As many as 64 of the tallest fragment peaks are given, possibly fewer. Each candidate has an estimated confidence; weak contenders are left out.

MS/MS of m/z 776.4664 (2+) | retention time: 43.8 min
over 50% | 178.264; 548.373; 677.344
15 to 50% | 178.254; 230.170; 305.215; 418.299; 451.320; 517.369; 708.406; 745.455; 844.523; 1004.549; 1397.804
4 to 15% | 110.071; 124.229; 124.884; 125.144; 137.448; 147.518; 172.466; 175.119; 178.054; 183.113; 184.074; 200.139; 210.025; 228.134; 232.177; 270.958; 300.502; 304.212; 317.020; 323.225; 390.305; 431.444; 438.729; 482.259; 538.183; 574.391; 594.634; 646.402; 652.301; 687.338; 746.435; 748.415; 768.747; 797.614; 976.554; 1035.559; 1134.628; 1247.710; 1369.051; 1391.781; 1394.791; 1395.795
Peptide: [TMTpro]-IVGGNVC[Carbamidomethyl]PK[TMTpro]
Chance of being right: 0.99
Calculated mass: 1550.9100 Da | Mass error: +5.3 ppm | Share of listed intensity explained: 37% | Protein: Coagulation factor VII (F7, P70375) | Protein positions: 194-202 | Observed mass: 1550.918 Da
Matched peaks: tag ion (305.215) | a1 (390.305) | b1 (418.299) | y1 (451.320) | b2 (517.369) | y2 (548.373) | b3 (574.391) | y3 (708.406) | b5 (745.455) | b6 (844.523) | a7 (976.554) | b7 (1004.549) | y7 (1035.559) | y8 (1134.628)

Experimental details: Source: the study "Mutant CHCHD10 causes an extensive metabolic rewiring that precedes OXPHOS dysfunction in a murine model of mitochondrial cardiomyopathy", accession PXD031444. The sample was prepared from Mus musculus. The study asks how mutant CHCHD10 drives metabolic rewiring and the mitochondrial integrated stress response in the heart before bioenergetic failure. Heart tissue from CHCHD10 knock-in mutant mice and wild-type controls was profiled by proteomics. Sample details: material: heart. Digestion of the proteins employed trypsin. Instrument = Orbitrap Fusion Lumos; fragmentation = HCD.